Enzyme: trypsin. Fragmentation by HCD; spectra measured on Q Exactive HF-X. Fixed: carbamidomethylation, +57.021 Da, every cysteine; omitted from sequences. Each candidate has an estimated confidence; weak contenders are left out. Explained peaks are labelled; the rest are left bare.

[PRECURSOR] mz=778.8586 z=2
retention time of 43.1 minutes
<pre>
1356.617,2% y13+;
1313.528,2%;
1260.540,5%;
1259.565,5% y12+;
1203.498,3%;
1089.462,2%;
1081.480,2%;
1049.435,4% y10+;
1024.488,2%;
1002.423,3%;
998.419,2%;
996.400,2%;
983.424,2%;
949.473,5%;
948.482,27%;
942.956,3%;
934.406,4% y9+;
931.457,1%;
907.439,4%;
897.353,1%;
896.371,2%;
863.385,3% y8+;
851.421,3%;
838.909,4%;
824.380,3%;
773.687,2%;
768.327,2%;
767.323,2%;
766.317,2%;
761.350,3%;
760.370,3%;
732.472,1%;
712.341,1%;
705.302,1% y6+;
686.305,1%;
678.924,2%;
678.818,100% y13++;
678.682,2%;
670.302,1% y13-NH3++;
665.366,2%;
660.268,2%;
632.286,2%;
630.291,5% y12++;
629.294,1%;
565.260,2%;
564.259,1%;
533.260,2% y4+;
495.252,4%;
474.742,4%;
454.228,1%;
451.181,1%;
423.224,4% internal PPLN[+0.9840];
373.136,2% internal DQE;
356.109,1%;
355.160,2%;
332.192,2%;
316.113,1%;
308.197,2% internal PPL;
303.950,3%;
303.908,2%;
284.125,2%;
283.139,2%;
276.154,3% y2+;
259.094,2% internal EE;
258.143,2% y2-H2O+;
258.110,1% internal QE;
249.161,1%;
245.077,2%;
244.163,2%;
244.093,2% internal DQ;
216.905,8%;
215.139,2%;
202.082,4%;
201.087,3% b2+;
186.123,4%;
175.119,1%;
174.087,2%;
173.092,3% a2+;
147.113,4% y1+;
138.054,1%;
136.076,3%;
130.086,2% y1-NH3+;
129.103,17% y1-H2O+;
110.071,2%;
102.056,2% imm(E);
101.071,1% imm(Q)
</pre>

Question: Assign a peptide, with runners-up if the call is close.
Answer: AEPPLN[+0.9840]ASAGDQEEK (99%)

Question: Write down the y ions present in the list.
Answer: y1, y2, y4, y6, y8, y9, y10, y12 and y13.

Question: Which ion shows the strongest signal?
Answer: The peak at m/z 678.818 belongs to y13++, i.e. the last 13 residues (PPLNASAGDQEEK), charge 2+.

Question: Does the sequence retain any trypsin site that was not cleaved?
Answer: None.

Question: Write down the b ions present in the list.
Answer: b2.